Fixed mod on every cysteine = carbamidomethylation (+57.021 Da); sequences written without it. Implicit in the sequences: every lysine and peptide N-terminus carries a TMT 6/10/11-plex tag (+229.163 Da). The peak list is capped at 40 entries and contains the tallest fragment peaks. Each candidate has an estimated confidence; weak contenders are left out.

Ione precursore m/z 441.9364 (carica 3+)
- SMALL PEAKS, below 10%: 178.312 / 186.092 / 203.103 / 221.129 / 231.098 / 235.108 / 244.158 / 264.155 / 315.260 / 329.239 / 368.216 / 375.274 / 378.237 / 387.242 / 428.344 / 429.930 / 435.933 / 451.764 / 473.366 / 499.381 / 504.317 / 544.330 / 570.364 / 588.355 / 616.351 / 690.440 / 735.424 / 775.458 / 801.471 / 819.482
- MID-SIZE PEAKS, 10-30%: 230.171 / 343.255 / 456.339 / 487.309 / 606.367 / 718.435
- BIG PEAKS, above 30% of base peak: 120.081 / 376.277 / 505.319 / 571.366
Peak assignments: 376.28 [y_1 +K]; 505.32 [y_2 +E]; 606.37 [y_3 +T]; 343.26 [b_1 +L]; 456.34 [b_2 +L]; 571.37 [b_3 +D]; 718.44 [b_4 +F]; 819.48 [b_5 +T]; 487.31 [y_2-H2O]; 244.16 [y_2-H2O(2+)]; 588.36 [y_3-H2O]; 735.42 [y_4-H2O]; 368.22 [y_4-H2O(2+)]; 801.47 [b_5-H2O]; 315.26 [a_1]; 428.34 [a_2]; 690.44 [a_4]; 435.93 [parent-H2O(3+)]; 203.10 [TE-CO internal]; 231.10 [TE internal]; 120.08 [Imm-F]; 230.17 [cleaved tag]
Proposed sequence: LLDFTEK
Estimated probability: 0.99
Alternative assignments: -
Molecular formula: C56[13C]8H104N10[15N]2O17
Order not fixed by the main ion series: none

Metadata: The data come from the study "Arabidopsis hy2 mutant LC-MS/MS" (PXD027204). Source species: Arabidopsis thaliana. Seedlings lysed in urea/SDS buffer, FASP digestion, TMT6 labelling, offline pre-fractionation on Ultimate 3000, nano-LC-MS/MS on Orbitrap Fusion Lumos with EASY-nLC; Proteome Discoverer 2.1 and Scaffold Q+. Sample details: strain: Col-4; material: seedlings; genotype: wild type; medium: half-strength Murashige and Skoog, 1% sucrose, agar; fraction: 5. Digestion enzyme: trypsin. Setup: Orbitrap Fusion Lumos, HCD.